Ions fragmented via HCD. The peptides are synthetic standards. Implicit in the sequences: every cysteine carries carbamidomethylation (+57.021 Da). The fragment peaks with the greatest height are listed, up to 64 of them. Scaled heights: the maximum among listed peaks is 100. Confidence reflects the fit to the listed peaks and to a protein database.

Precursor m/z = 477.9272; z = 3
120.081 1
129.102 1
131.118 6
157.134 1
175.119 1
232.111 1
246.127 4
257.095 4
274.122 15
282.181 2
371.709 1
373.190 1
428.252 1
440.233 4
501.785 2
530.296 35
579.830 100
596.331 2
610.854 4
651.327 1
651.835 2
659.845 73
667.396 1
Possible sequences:
- ICVGFLGPRWAR (99%)
PTMs: only the fixed ones
Elemental formula: C66H102N20O14S
Theoretical neutral mass: 1430.7605 Da
Measured neutral mass: 1430.760 Da
Matched peaks: 175.119 is y1 | 371.709 is y6++ | 428.252 is y7++ | 501.785 is y8++ | 530.296 is y9++ | 579.830 is y10++ | 659.845 is y11++ | 440.233 is y11+++ | 274.122 is b2 | 373.190 is b3 | 651.327 is y11-NH3++ | 246.127 is a2 | 120.081 is immonium F